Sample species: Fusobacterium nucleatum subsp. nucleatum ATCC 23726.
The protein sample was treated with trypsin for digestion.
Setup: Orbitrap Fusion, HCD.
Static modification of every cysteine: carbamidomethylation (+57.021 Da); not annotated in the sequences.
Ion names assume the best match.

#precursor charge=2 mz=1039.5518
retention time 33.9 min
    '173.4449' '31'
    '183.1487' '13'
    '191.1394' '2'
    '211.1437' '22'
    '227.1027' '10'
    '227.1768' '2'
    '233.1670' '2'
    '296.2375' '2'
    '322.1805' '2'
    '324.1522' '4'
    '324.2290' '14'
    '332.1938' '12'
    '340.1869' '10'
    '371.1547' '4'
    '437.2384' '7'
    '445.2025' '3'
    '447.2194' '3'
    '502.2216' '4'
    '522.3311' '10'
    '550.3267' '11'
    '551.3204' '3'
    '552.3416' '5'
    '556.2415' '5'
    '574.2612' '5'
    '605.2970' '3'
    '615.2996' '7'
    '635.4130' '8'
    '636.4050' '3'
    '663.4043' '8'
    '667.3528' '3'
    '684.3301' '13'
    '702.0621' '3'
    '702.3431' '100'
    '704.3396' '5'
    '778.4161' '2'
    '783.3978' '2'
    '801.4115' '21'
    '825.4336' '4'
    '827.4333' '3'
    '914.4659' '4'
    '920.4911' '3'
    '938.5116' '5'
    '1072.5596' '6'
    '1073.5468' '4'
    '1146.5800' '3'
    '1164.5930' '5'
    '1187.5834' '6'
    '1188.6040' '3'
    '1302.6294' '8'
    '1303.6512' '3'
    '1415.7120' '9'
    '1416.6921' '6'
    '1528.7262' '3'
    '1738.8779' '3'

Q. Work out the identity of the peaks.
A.
332.1938 → y3
447.2194 → y4
605.2970 → y6
702.3431 → y7
801.4115 → y8
1072.5596 → y11
1187.5834 → y12
1302.6294 → y13
1415.7120 → y14
211.1437 → b2
340.1869 → b3
437.2384 → b4
550.3267 → b5
663.4043 → b6
1164.5930 → b11
684.3301 → y7-H2O
783.3978 → y8-H2O
322.1805 → b3-H2O
183.1487 → a2
522.3311 → a5
635.4130 → a6
227.1027 → int. PE
227.1768 → int. LI
324.2290 → int. PLI
371.1547 → int. PGTD
552.3416 → int. PLILD

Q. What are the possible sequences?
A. LPEPLILDDSAIVPGTDGQK (secure)